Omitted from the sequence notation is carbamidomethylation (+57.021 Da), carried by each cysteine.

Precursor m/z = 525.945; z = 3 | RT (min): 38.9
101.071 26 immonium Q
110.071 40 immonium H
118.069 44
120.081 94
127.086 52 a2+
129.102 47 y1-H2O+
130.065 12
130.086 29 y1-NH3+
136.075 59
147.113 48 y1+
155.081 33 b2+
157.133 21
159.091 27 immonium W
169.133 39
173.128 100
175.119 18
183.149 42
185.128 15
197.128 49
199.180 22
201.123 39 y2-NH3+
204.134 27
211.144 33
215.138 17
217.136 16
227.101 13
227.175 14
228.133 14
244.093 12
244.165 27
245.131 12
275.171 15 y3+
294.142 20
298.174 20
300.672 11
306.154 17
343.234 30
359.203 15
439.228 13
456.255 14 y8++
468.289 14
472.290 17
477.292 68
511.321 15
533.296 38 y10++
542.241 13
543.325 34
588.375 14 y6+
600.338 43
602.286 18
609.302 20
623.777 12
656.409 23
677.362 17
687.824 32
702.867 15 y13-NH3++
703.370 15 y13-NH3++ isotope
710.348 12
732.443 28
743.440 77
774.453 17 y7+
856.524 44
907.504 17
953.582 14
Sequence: GPQDLPGHWLVTGAK
Reliability: 99%
Elemental formula: C72H110N20O20
Calculated mass: 1574.8205 Da
Share of listed intensity explained: 26%
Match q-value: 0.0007
Order not fixed by the main ion series: G1-P2, Q3-L5, P6-G7, L10-T12, G13-A14
Probably co-isolated: VPLSLALSPR [z=2] - y1+ 175.119, b2+ 197.128, y3+ 359.203, y4+ 472.290, y5+ 543.325, y6+ 656.409, y7+ 743.440, y8+ 856.524, y9+ 953.582

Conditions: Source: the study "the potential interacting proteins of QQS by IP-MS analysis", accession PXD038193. Sample from Arabidopsis thaliana. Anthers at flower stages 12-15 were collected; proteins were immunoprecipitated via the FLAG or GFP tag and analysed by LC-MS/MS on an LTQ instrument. The sample: material: anthers; time: flower stage 12-15; genotype: QQS overexpression (35S:QQS-GFP); extract: anti-GFP immunoprecipitation. The digestion used trypsin. The mass spectrometer used was LTQ, with HCD as the fragmentation method.